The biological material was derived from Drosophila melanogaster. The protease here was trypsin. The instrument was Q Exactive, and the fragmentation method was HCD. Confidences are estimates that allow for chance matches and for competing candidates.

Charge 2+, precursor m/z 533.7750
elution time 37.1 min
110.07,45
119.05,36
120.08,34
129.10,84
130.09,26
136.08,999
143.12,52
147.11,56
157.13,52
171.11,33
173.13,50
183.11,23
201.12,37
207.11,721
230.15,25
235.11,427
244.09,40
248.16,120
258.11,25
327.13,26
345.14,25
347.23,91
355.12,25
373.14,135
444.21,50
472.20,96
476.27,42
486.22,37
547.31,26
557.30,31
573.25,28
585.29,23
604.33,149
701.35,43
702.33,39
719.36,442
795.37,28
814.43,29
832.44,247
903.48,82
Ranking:
1. YALN[Deamidated]GAEVTK: 0.99
Elemental formula: C47H75N11O17
Calculated monoisotopic mass: 1065.5342 Da
Precursor error: +1.1 ppm
Intensity explained: 86%
Cleavages seen: 9 of 9
Protein's organism: Drosophila melanogaster
Neutral mass: 1065.535 Da
Order not shown by the fragments: none
Peak assignments:
110.07,45 "n/a"
119.05,36 "n/a"
120.08,34 "n/a"
129.10,84 "y(1)-H2O"
130.09,26 "y(1)-NH3"
136.08,999 "immonium Y"
143.12,52 "n/a"
147.11,56 "y(1)"
157.13,52 "n/a"
171.11,33 "n/a"
173.13,50 "internal VT-CO"
183.11,23 "internal VT-H2O"
201.12,37 "internal VT"
207.11,721 "a(2)"
230.15,25 "y(2)-H2O"
235.11,427 "b(2)"
244.09,40 "internal N[Deamidated]GA"
248.16,120 "y(2)"
258.11,25 "internal GAE"
327.13,26 "n/a"
345.14,25 "n/a"
347.23,91 "y(3)"
355.12,25 "n/a"
373.14,135 "internal N[Deamidated]GAE"
444.21,50 "n/a"
472.20,96 "n/a"
476.27,42 "y(4)"
486.22,37 "n/a"
547.31,26 "y(5)"
557.30,31 "n/a"
573.25,28 "n/a"
585.29,23 "n/a"
604.33,149 "y(6)"
701.35,43 "y(7)-H2O"
702.33,39 "y(7)-NH3"
719.36,442 "y(7)"
795.37,28 "n/a"
814.43,29 "y(8)-H2O"
832.44,247 "y(8)"
903.48,82 "y(9)"